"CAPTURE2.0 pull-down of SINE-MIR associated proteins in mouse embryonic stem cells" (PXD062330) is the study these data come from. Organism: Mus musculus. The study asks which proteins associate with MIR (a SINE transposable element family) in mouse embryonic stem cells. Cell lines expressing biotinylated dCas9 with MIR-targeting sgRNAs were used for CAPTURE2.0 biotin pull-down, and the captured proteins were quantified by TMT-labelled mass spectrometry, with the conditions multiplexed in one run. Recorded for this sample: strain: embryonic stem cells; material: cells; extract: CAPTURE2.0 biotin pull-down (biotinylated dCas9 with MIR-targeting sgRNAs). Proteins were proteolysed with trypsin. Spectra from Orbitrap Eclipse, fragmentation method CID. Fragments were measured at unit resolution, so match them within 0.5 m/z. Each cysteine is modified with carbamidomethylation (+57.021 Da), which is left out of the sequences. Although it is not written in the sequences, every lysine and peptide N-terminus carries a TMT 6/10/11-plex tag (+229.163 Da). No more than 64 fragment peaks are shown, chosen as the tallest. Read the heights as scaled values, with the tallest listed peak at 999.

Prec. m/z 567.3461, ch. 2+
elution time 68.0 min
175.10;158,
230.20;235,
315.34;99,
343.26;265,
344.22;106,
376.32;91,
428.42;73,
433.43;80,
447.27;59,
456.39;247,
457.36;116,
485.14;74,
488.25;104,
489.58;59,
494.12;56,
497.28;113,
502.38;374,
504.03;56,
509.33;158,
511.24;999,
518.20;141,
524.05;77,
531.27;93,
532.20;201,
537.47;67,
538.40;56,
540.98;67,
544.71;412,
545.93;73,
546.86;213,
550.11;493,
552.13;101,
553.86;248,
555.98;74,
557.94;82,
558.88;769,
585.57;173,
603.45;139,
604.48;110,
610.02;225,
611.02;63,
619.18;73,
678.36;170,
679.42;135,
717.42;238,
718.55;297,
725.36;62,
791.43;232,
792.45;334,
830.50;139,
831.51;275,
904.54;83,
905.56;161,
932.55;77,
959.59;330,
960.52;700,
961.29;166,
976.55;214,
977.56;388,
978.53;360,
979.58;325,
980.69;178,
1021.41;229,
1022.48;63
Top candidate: LIFNLER, 99%
Elemental formula: C50[13C]4H89N12[15N]O13 | Precursor mass error: -2.7 ppm | Intensity explained: 17% | Protein: Zinc finger protein 809 (Zfp809, G3X9G7) | Position in protein: 52-58 | Species: Mus musculus | Observed mass: 1132.678 Da | Residues whose order the peaks leave open: none
Interpreted peaks:
* 175.10 = y1
* 315.34 = a1
* 343.26 = b1
* 428.42 = a2
* 456.39 = b2
* 531.27 = y4
* 603.45 = b3
* 678.36 = y5
* 717.42 = b4
* 791.43 = y6
* 830.50 = b5
* 959.59 = b6